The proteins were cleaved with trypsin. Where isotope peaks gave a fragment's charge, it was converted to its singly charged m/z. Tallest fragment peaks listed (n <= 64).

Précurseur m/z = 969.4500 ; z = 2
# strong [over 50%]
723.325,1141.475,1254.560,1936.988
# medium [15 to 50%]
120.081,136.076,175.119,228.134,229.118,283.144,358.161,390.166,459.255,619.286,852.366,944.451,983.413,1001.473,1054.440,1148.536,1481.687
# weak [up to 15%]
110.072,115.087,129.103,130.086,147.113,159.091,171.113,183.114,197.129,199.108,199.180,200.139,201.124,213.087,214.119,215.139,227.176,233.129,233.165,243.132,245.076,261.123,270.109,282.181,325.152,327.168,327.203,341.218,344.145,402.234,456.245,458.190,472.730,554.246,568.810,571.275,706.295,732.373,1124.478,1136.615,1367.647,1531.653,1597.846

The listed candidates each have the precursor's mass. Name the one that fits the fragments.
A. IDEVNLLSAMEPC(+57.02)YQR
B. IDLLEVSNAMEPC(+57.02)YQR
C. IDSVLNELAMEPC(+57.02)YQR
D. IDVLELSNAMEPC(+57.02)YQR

Best fit: A
Series b and y, matched ions: 12 for A, 6 for B, 6 for C and 6 for D.

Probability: 0.90
Identified fragments: Y immonium 136.076, y1 175.119, LL-CO internal 199.180, NL-CO internal 200.139, a2 201.124, VN internal 214.119, LL internal 227.176, NL internal 228.134, b2 229.118, DE internal 245.076, VNL internal 327.203, NLL internal 341.218, DEV internal 344.145, b3 358.161, EVNL internal 456.245, DEVN internal 458.190, b5-NH3 554.246, b5 571.275, y5-NH3 706.295, y5 723.325, y6 852.366, y7 983.413, y8 1054.440, y9 1141.475, y10 1254.560, y11 1367.647, y12 1481.687